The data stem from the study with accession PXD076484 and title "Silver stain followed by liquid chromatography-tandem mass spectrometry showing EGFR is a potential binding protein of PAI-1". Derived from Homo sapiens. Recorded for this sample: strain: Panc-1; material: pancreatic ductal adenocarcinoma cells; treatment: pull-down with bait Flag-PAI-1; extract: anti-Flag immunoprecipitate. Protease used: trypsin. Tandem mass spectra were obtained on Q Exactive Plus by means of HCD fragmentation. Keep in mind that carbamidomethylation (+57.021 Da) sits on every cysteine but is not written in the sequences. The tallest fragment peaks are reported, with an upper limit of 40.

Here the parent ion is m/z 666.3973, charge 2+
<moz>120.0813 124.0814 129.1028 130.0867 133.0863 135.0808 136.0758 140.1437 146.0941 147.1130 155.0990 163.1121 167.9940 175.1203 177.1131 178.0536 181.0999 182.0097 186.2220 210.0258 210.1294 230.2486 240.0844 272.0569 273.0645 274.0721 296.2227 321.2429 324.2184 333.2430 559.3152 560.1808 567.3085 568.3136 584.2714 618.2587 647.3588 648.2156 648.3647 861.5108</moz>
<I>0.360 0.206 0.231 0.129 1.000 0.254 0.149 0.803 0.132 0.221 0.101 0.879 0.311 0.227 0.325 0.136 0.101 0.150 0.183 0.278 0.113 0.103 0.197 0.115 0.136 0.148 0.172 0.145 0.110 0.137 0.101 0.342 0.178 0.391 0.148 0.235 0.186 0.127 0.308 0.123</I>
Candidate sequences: no peptide assigned
Neutral mass: 1330.780 Da